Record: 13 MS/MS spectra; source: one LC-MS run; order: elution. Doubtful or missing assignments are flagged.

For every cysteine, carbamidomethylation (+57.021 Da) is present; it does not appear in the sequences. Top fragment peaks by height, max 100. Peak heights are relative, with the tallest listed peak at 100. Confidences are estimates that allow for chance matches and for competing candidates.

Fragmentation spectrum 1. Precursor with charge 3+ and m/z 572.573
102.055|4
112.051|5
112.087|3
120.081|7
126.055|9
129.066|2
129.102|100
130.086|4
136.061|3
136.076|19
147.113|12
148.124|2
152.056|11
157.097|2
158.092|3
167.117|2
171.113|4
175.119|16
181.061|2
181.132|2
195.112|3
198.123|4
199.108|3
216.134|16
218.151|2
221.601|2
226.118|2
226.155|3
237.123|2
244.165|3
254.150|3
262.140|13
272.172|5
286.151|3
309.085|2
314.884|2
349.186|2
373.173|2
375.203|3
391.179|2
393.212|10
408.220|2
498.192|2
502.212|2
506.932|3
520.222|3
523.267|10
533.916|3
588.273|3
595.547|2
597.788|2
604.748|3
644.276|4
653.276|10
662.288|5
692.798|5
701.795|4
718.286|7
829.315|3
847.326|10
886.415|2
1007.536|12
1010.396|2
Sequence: SKPPPTYES[+79.9663]EEEDK, probability 98%
Residues whose order the peaks leave open: S1-K2, T6-E10
Assigned peaks: 147.113 (y1) | 262.140 (y2) | 391.179 (y3) | 520.222 (y4) | 216.134 (b2) | 157.097 (b3(2+)) | 254.150 (b5(2+)) | 129.102 (y1-H2O) | 130.086 (y1-NH3) | 373.173 (y3-H2O) | 502.212 (y4-H2O) | 718.286 (y6-H3PO4) | 847.326 (y7-H3PO4) | 1010.396 (y8-H3PO4) | 604.748 (y10-H3PO4(2+)) | 653.276 (y11-H3PO4(2+)) | 701.795 (y12-H3PO4(2+)) | 198.123 (b2-H2O) | 199.108 (b2-NH3) | 393.212 (b4-NH3) | 102.055 (immonium E) | 136.076 (immonium Y)

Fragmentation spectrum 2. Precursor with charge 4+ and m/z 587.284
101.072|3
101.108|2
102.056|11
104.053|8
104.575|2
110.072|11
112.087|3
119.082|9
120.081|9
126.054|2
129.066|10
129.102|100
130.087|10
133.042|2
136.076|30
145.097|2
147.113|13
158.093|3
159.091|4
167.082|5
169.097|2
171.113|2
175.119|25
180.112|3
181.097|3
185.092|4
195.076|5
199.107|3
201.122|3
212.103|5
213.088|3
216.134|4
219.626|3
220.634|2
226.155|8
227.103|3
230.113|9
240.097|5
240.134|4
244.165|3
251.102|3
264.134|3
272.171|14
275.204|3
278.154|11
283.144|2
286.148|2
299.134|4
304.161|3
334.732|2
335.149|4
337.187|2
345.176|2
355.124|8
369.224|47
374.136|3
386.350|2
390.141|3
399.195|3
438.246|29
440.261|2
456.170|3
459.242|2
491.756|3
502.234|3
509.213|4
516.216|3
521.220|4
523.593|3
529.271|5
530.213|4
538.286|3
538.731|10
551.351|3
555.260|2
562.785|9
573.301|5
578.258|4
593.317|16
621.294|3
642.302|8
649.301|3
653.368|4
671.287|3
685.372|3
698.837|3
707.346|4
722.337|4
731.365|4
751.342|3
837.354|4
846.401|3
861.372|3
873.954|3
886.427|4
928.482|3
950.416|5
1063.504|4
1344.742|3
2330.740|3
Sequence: KPEM[+15.9949]FETAIKESTSSKS[+79.9663]PPR, probability 99%
Residues whose order the peaks leave open: E3-M4, T7-A8, E11-S14, S15-S17
Assigned peaks: 175.119 (y1) | 272.171 (y2) | 369.224 (y3) | 751.342 (y6) | 578.258 (y10(2+)) | 642.302 (y11(2+)) | 698.837 (y12(2+)) | 523.593 (y14(3+)) | 555.260 (y19(4+)) | 226.155 (b2) | 502.234 (b4) | 649.301 (b5) | 950.416 (b8) | 1063.504 (b9) | 158.093 (y1-NH3) | 438.246 (y4-H3PO4) | 219.626 (y4-H3PO4(2+)) | 653.368 (y6-H3PO4) | 928.482 (y9-H3PO4) | 529.271 (y10-H3PO4(2+)) | 593.317 (y11-H3PO4(2+)) | 685.372 (y13-H3PO4(2+)) | 873.954 (y16-H3PO4(2+)) | 104.575 (b2-H2O(2+)) | 337.187 (b3-H2O) | 169.097 (b3-H2O(2+)) | 861.372 (b7-H2O) | 886.427 (b8-CH4SO) | 101.108 (a1) | 562.785 (precursor-H3PO4(4+)) | 345.176 (internal KES) | 374.136 (internal PEM[+15.9949]) | 102.056 (immonium E) | 104.053 (immonium M) | 112.087 (immonium R-NH3) | 120.081 (immonium F)

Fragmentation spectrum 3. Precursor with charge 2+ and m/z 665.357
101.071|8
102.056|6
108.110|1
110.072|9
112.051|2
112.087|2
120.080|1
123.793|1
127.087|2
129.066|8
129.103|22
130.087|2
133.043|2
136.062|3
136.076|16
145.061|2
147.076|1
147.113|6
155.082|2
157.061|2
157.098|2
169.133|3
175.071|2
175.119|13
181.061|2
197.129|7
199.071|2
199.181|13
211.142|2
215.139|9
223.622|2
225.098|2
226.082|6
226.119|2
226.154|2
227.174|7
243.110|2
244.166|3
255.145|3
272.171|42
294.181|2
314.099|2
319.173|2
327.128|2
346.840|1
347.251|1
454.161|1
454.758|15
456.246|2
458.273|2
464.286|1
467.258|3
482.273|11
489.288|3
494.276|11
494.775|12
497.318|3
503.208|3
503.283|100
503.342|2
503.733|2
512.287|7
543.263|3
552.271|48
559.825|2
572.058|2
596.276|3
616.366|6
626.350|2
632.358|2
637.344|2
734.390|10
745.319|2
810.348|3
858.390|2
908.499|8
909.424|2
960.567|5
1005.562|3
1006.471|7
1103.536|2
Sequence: LLPPVGTGRS[+79.9663]PR, probability 98%
Residues whose order the peaks leave open: G6-S10
Assigned peaks: 175.119 (y1) | 272.171 (y2) | 810.348 (y7) | 909.424 (y8) | 1006.471 (y9) | 1103.536 (y10) | 552.271 (y10(2+)) | 227.174 (b2) | 255.145 (y2-NH3) | 908.499 (y9-H3PO4) | 454.758 (y9-H3PO4(2+)) | 1005.562 (y10-H3PO4) | 503.283 (y10-H3PO4(2+)) | 543.263 (y10-H2O(2+)) | 559.825 (y11-H3PO4(2+)) | 960.567 (b10-H3PO4) | 199.181 (a2) | 616.366 (precursor-H3PO4(2+)) | 129.103 (internal VG-CO) | 157.098 (internal VG) | 169.133 (internal PV-CO) | 197.129 (internal PV) | 211.142 (internal LP) | 294.181 (internal PPV) | 112.087 (immonium R-NH3)

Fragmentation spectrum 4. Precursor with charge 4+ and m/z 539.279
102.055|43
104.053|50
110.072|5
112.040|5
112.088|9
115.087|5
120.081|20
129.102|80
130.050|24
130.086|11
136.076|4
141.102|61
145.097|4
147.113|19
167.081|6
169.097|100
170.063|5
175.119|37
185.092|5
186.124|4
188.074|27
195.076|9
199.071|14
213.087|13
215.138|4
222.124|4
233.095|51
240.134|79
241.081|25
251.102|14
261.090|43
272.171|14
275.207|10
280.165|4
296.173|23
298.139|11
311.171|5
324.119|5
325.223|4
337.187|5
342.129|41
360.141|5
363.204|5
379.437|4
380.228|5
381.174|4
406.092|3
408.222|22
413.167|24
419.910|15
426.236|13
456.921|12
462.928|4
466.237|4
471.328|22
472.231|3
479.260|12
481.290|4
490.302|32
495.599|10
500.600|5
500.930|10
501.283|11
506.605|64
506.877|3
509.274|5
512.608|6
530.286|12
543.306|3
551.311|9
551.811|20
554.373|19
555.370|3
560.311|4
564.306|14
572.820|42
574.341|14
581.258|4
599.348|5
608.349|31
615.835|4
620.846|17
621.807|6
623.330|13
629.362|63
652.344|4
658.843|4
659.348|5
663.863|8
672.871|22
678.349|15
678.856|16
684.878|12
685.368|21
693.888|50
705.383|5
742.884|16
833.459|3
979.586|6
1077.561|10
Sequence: [+42.0106]-SETAPAAPAAPAPAEKT[+79.9663]PVKK, probability 99%
Residues whose order the peaks leave open: E2-T3, A4-A7, P8-A9, P11-A12, P13-K16, P18-V19
Assigned peaks: 147.113 (y1) | 275.207 (y2) | 471.328 (y4) | 652.344 (y5) | 1077.561 (y9) | 623.330 (y11(2+)) | 658.843 (y12(2+)) | 742.884 (y14(2+)) | 495.599 (y14(3+)) | 130.050 (b1) | 360.141 (b3) | 129.102 (y1-H2O) | 130.086 (y1-NH3) | 554.373 (y5-H3PO4) | 979.586 (y9-H3PO4) | 490.302 (y9-H3PO4(2+)) | 530.286 (y9-H2O(2+)) | 574.341 (y11-H3PO4(2+)) | 685.368 (y13-H2O(2+)) | 241.081 (b2-H2O) | 342.129 (b3-H2O) | 413.167 (b4-H2O) | 581.258 (b6-H2O) | 102.055 (a1) | 240.134 (internal APA) | 298.139 (internal PAE) | 311.171 (internal APAA) | 325.223 (internal PVK) | 337.187 (internal PAAP) | 408.222 (internal PAAPA) | 426.236 (internal PAEK) | 479.260 (internal PAAPAA) | 659.348 (y12(2+)+i)

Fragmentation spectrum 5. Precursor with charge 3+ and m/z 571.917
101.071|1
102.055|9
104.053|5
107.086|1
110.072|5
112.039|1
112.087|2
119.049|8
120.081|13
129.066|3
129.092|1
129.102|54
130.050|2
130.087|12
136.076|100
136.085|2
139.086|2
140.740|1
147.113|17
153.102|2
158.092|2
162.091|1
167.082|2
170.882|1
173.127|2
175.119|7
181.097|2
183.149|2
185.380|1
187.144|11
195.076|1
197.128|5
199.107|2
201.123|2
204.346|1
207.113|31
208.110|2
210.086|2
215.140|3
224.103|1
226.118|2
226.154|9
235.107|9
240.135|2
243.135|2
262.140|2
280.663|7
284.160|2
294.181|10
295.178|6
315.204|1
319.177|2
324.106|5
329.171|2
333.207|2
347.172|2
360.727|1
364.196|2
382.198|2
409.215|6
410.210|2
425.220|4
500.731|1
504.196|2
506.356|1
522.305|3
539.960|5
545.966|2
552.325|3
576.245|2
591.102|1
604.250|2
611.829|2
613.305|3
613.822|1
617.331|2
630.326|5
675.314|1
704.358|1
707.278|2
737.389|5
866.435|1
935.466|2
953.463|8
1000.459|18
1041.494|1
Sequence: YASS[+79.9663]PKPNNSYMFK, probability 75%; or YAS[+79.9663]SPKPNNSYMFK, probability 25%
Localization is not certain.
Assigned peaks (best match): 147.113 (y1) | 294.181 (y2) | 425.220 (y3) | 675.314 (y5) | 1000.459 (y8) | 500.731 (y8(2+)) | 613.305 (y10(2+)) | 235.107 (b2) | 129.102 (y1-H2O) | 130.087 (y1-NH3) | 207.113 (a2) | 226.154 (internal PK) | 576.245 (internal PNNSY) | 707.278 (internal PNNSYM) | 104.053 (immonium M) | 120.081 (immonium F) | 136.076 (immonium Y)

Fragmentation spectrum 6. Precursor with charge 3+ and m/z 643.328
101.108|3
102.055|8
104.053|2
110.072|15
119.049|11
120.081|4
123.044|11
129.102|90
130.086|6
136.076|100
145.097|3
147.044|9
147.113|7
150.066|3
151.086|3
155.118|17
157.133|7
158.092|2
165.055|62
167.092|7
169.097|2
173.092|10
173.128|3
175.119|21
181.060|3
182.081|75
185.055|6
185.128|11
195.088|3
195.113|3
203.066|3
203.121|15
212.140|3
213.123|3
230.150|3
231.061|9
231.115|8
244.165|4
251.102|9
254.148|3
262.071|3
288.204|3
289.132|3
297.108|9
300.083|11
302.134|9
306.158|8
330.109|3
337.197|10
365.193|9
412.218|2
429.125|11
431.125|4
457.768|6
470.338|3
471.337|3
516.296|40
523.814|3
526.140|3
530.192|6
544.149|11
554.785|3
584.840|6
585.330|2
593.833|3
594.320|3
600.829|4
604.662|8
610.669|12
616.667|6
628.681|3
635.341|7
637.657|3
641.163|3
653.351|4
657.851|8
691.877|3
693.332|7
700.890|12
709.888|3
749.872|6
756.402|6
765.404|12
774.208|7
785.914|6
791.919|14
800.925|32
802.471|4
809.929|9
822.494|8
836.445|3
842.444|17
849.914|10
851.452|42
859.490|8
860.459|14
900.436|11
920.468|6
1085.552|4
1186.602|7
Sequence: KTAEISSTALRSS[+79.9663]PIMR, probability 75%; or KTAEISSTALRS[+79.9663]SPIMR, probability 15%; or KTAEISS[+79.9663]TALRSSPIMR, probability 5%
Localization is not certain.
Assigned peaks (best match): 175.119 (y1) | 306.158 (y2) | 516.296 (y4) | 693.332 (y12(2+)) | 749.872 (y13(2+)) | 849.914 (y15(2+)) | 900.436 (y16(2+)) | 230.150 (b2) | 158.092 (y1-NH3) | 289.132 (y2-NH3) | 600.829 (y11-H3PO4(2+)) | 700.890 (y13-H3PO4(2+)) | 765.404 (y14-H3PO4(2+)) | 800.925 (y15-H3PO4(2+)) | 851.452 (y16-H3PO4(2+)) | 212.140 (b2-H2O) | 213.123 (b2-NH3) | 412.218 (b4-H2O) | 657.851 (b13-H3PO4(2+)) | 101.108 (a1) | 610.669 (precursor-H3PO4(3+)) | 637.657 (precursor-NH3(3+)) | 302.134 (internal TAE) | 102.055 (immonium E) | 104.053 (immonium M)

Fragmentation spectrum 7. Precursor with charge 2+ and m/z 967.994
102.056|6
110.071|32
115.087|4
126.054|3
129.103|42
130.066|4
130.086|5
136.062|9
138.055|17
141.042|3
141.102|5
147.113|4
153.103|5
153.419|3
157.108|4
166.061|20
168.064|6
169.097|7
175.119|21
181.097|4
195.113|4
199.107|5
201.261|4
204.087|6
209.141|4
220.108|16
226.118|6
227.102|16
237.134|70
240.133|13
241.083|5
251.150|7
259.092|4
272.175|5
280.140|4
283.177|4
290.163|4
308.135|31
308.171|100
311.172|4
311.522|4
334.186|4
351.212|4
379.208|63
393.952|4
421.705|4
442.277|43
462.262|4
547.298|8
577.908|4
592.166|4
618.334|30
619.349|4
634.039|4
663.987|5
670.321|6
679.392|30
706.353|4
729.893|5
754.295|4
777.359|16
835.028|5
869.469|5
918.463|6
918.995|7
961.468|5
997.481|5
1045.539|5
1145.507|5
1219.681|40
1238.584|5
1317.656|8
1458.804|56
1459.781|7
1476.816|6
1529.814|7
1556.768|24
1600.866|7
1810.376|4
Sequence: VHAAPAAPSATALPAS[+79.9663]PVAR, probability 99%
Residues whose order the peaks leave open: P5-A6, P8-A12, P14-S16, P17-A19
Assigned peaks: 175.119 (y1) | 442.277 (y4) | 777.359 (y7) | 1317.656 (y13) | 1556.768 (y16) | 918.463 (y19(2+)) | 237.134 (b2) | 308.171 (b3) | 379.208 (b4) | 547.298 (b6) | 618.334 (b7) | 1045.539 (b12) | 157.108 (y1-H2O) | 679.392 (y7-H3PO4) | 1219.681 (y13-H3PO4) | 1458.804 (y16-H3PO4) | 1600.866 (y18-H3PO4) | 869.469 (y19-H3PO4(2+)) | 290.163 (b3-H2O) | 209.141 (a2) | 351.212 (a4) | 141.102 (internal AP-CO) | 169.097 (internal AP) | 240.133 (internal AAP) | 280.140 (internal HAA) | 311.172 (internal AAPA) | 110.071 (immonium H)

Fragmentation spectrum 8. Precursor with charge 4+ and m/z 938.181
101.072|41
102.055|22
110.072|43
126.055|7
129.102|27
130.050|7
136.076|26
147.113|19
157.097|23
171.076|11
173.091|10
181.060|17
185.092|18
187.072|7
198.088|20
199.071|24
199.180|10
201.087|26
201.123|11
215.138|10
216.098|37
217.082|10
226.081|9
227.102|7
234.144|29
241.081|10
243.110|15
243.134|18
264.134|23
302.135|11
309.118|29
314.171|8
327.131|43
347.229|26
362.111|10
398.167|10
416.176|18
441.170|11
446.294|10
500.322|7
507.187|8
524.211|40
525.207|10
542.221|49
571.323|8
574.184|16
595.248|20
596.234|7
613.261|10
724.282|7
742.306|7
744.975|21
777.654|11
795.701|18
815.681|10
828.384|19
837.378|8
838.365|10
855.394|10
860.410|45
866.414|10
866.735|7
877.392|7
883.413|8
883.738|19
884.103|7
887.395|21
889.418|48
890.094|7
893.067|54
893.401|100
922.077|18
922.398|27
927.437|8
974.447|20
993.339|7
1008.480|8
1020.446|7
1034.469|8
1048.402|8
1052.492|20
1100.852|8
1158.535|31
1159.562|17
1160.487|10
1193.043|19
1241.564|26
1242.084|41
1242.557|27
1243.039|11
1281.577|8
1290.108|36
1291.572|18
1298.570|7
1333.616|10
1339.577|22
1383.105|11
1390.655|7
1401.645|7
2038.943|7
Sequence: ESQNTAEIISPPS[+79.9663]PDRPPHSQTSGSCYYHVISK, probability 90%
Residues whose order the peaks leave open: E1-S2, Q3-I9, P11-S13, P14-D15, H19-Q21, T22-H29
Assigned peaks: 147.113 (y1) | 234.144 (y2) | 347.229 (y3) | 446.294 (y4) | 1401.645 (y12) | 877.392 (y15(2+)) | 974.447 (y17(2+)) | 1052.492 (y18(2+)) | 1158.535 (y20(2+)) | 893.067 (y23(3+)) | 922.077 (y24(3+)) | 217.082 (b2) | 129.102 (y1-H2O) | 215.138 (y4-NH3(2+)) | 1193.043 (y21-H3PO4(2+)) | 1241.564 (y22-H3PO4(2+)) | 1281.577 (y22-H2O(2+)) | 1290.108 (y23-H3PO4(2+)) | 1333.616 (y24-H3PO4(2+)) | 199.071 (b2-H2O) | 327.131 (b3-H2O) | 441.170 (b4-H2O) | 542.221 (b5-H2O) | 613.261 (b6-H2O) | 742.306 (b7-H2O) | 855.394 (b8-H2O) | 893.401 (b16-NH3(2+)) | 102.055 (a1) | 302.135 (internal TAE) | 314.171 (internal AEI) | 362.111 (internal PPS[+79.9663]) | 416.176 (internal NTAE) | 101.072 (immonium Q) | 110.072 (immonium H) | 136.076 (immonium Y)

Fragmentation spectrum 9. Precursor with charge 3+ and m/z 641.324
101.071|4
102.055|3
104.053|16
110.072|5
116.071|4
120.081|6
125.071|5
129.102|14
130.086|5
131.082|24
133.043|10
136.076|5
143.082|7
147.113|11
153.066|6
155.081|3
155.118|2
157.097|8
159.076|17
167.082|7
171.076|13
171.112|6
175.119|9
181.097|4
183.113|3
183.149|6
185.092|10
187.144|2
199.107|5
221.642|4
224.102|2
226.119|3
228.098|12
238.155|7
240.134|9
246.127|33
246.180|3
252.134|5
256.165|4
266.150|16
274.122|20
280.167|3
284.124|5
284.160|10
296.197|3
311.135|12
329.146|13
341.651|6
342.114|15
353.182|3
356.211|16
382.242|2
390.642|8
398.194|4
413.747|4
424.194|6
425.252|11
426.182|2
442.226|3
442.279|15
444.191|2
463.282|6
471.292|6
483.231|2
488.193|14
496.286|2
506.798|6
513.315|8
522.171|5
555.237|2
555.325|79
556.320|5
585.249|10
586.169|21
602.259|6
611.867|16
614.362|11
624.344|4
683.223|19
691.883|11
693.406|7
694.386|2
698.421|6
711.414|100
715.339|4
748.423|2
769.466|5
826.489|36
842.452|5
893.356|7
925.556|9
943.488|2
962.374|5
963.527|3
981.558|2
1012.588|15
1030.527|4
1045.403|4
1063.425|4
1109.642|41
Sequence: SAS[+79.9663]TLCLPSVGAARPQVK, probability 70%; or SAST[+79.9663]LCLPSVGAARPQVK, probability 20%; or S[+79.9663]ASTLCLPSVGAARPQVK, probability 10%
Localization is not certain.
Assigned peaks (best match): 147.113 (y1) | 246.180 (y2) | 471.292 (y4) | 769.466 (y7) | 826.489 (y8) | 413.747 (y8(2+)) | 925.556 (y9) | 463.282 (y9(2+)) | 1012.588 (y10) | 506.798 (y10(2+)) | 1109.642 (y11) | 555.325 (y11(2+)) | 611.867 (y12(2+)) | 691.883 (y13(2+)) | 748.423 (y14(2+)) | 159.076 (b2) | 129.102 (y1-H2O) | 130.086 (y1-NH3) | 228.098 (b3-H3PO4) | 329.146 (b4-H3PO4) | 442.226 (b5-H3PO4) | 602.259 (b6-H3PO4) | 715.339 (b7-H3PO4) | 131.082 (a2) | 266.150 (internal PSV-H2O) | 284.160 (internal PSV) | 101.071 (immonium Q) | 133.043 (immonium C(cam))

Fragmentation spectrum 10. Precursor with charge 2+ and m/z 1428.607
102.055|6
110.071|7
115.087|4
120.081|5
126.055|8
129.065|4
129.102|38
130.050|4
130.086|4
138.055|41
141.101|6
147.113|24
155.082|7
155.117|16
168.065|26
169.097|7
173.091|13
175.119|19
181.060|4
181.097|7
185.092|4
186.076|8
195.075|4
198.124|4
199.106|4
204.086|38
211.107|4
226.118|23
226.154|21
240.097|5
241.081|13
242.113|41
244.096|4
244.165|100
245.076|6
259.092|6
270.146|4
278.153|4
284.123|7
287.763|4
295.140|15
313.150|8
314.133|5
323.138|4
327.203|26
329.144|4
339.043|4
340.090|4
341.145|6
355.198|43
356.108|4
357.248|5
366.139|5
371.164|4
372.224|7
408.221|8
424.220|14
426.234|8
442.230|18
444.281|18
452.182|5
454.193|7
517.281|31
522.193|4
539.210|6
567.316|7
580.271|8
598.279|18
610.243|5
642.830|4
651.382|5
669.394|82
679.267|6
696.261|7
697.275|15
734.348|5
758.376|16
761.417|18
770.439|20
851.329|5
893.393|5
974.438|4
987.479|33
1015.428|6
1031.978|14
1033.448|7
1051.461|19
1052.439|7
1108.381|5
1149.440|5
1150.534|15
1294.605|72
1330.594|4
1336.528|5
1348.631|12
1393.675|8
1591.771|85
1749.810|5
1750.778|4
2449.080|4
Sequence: TAS[+79.9663]ISSS[+79.9663]PSEGTPTVGSYGCTPQSLPK, probability 65%; or TAS[+79.9663]ISS[+79.9663]SPSEGTPTVGSYGCTPQSLPK, probability 15%; or something unlisted, probability 20%
Localization is not certain.
Assigned peaks (best match): 147.113 (y1) | 244.165 (y2) | 357.248 (y3) | 444.281 (y4) | 669.394 (y6) | 770.439 (y7) | 987.479 (y9) | 1294.605 (y12) | 1393.675 (y13) | 1591.771 (y15) | 1031.978 (y20(2+)) | 173.091 (b2) | 340.090 (b3) | 129.102 (y1-H2O) | 130.086 (y1-NH3) | 226.154 (y2-H2O) | 651.382 (y6-H2O) | 155.082 (b2-H2O) | 242.113 (b3-H3PO4) | 355.198 (b4-H3PO4) | 442.230 (b5-H3PO4) | 522.193 (b5-H2O) | 696.261 (b7-H3PO4) | 181.097 (internal TP-H2O) | 185.092 (internal PS) | 198.124 (internal PQ-CO) | 199.106 (internal TP) | 226.118 (internal PQ) | 295.140 (internal PQS-H2O) | 313.150 (internal PQS) | 314.133 (internal PSE) | 426.234 (internal PQSL) | 102.055 (immonium E)

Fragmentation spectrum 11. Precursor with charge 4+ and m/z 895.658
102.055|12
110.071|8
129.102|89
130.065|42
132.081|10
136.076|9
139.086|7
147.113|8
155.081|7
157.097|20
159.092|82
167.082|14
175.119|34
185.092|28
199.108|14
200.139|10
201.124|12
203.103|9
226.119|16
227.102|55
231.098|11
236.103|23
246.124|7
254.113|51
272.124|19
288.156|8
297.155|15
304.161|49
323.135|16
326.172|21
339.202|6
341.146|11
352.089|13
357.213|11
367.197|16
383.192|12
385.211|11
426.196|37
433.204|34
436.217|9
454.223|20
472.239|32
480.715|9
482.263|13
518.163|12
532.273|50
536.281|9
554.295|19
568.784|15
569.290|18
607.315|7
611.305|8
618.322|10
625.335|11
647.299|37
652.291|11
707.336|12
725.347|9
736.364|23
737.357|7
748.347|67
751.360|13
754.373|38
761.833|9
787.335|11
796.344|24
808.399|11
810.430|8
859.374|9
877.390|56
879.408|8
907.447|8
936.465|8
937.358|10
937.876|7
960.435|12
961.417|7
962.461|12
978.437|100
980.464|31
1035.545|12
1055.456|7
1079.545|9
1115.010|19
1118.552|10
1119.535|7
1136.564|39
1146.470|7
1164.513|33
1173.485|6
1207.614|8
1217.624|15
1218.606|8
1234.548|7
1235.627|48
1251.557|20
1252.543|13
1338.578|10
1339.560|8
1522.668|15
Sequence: EAKPGAAEPEVGVPSSLSPSS[+79.9663]PSSSWTETDVEER, probability 70%; or EAKPGAAEPEVGVPSSLS[+79.9663]PSSPSSSWTETDVEER, probability 20%
Localization is not certain.
Assigned peaks (best match): 175.119 (y1) | 304.161 (y2) | 433.204 (y3) | 532.273 (y4) | 647.299 (y5) | 748.347 (y6) | 877.390 (y7) | 978.437 (y8) | 1164.513 (y9) | 1251.557 (y10) | 1338.578 (y11) | 1522.668 (y13) | 761.833 (y13(2+)) | 554.295 (b6) | 625.335 (b7) | 754.373 (b8) | 980.464 (b10) | 1079.545 (b11) | 1136.564 (b12) | 568.784 (b12(2+)) | 1235.627 (b13) | 618.322 (b13(2+)) | 859.374 (y7-H2O) | 960.435 (y8-H2O) | 961.417 (y8-NH3) | 480.715 (y8-H2O(2+)) | 796.344 (y14-H3PO4(2+)) | 536.281 (b6-H2O) | 607.315 (b7-H2O) | 736.364 (b8-H2O) | 962.461 (b10-H2O) | 1118.552 (b12-H2O) | 1119.535 (b12-NH3) | 1217.624 (b13-H2O) | 1218.606 (b13-NH3) | 102.055 (a1) | 129.102 (internal VG-CO) | 155.081 (internal PG) | 157.097 (internal VG) | 167.082 (internal PS-H2O) | 185.092 (internal PS) | 199.108 (internal EP-CO) | 200.139 (internal AK) | 201.124 (internal SL) | 203.103 (internal TE-CO) | 226.119 (internal PGA) | 227.102 (internal EP) | 231.098 (internal TE) | 254.113 (internal AAE-H2O) | 272.124 (internal AAE) | 288.156 (internal SSL) | 297.155 (internal PGAA) | 326.172 (internal PEV) | 352.089 (internal PSS[+79.9663]) | 383.192 (internal PEVG) | 385.211 (internal EVGV) | 426.196 (internal PGAAE) | 472.239 (internal PSSLS) | 482.263 (internal PEVGV) | 569.290 (internal PSSLSP) | 159.092 (immonium W)

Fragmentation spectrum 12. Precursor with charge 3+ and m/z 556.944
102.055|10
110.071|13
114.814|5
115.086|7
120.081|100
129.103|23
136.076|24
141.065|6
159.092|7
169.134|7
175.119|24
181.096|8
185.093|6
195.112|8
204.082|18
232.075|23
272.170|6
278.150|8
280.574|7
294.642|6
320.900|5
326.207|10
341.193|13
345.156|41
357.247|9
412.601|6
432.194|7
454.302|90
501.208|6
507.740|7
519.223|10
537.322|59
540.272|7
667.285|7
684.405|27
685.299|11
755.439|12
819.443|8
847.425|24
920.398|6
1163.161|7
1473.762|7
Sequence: CALSSPSLAFT[+79.9663]PPIK, probability 99%
Residues whose order the peaks leave open: C1-A2, P6-T11, P13-K15
Assigned peaks: 357.247 (y3) | 454.302 (y4) | 232.075 (b2) | 345.156 (b3) | 432.194 (b4) | 519.223 (b5) | 129.103 (y1-H2O) | 684.405 (y6-H3PO4) | 755.439 (y7-H3PO4) | 501.208 (b5-H2O) | 685.299 (b7-H2O) | 204.082 (a2) | 185.093 (internal SP) | 195.112 (internal PP) | 120.081 (immonium F)

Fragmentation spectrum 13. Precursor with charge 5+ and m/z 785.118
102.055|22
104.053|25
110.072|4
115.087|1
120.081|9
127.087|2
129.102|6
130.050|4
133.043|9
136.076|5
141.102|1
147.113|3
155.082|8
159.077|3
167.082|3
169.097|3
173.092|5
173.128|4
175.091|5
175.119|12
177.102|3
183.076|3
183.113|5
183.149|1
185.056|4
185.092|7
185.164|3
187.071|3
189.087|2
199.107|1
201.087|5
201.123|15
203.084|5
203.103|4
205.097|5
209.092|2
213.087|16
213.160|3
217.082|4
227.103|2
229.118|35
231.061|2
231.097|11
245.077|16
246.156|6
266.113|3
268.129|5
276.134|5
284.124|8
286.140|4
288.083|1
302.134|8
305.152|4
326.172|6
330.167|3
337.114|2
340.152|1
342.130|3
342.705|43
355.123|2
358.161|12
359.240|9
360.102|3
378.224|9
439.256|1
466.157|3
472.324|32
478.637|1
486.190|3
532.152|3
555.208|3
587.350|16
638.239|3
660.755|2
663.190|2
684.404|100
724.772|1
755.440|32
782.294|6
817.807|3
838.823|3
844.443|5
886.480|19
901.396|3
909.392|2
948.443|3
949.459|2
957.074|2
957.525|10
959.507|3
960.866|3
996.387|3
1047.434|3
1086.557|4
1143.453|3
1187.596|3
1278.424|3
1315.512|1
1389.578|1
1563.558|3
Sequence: IDEPSTPYHSMMGDDEDACS[+79.9663]DTEATEAMAPDILAR, probability 50%; or IDEPSTPYHSMMGDDEDACSDT[+79.9663]EATEAMAPDILAR, probability 35%; or IDEPSTPYHSMMGDDEDACSDTEAT[+79.9663]EAMAPDILAR, probability 10%
Localization is not certain.
Assigned peaks (best match): 175.119 (y1) | 246.156 (y2) | 359.240 (y3) | 472.324 (y4) | 587.350 (y5) | 684.404 (y6) | 342.705 (y6(2+)) | 755.440 (y7) | 378.224 (y7(2+)) | 886.480 (y8) | 957.525 (y9) | 1086.557 (y10) | 229.118 (b2) | 358.161 (b3) | 1389.578 (b12) | 960.866 (b17(2+)) | 996.387 (b18(2+)) | 340.152 (b3-H2O) | 201.123 (a2) | 330.167 (a3) | 141.102 (internal AP-CO) | 155.082 (internal AT-H2O) | 159.077 (internal DA-CO) | 167.082 (internal PS-H2O) | 169.097 (internal AP) | 173.092 (internal AT) | 175.091 (internal AM-CO) | 183.076 (internal EA-H2O) | 185.092 (internal PS) | 187.071 (internal DA) | 189.087 (internal ST) | 199.107 (internal TP) | 201.087 (internal EA) | 203.084 (internal AM) | 203.103 (internal TE-CO) | 209.092 (internal EP-H2O) | 213.087 (internal PD) | 217.082 (internal DT) | 227.103 (internal EP) | 231.061 (internal DD) | 231.097 (internal TE) | 245.077 (internal DE) | 268.129 (internal PST-H2O) | 284.124 (internal APD) | 286.140 (internal PST) | 288.083 (internal GDD) | 302.134 (internal TEA) | 326.172 (internal PDI) | 342.130 (internal DEP) | 360.102 (internal DDE) | 439.256 (internal PDIL) | 102.055 (immonium E) | 104.053 (immonium M) | 110.072 (immonium H) | 133.043 (immonium C(cam)) | 136.076 (immonium Y)

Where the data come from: The sample was sourced from Homo sapiens. The sample: health: multiple myeloma; strain: AMO-1; extract: phosphopeptide enrichment (Fe3+-IMAC). The sample was digested using trypsin. Note that the data were acquired on Q Exactive Plus with HCD fragmentation.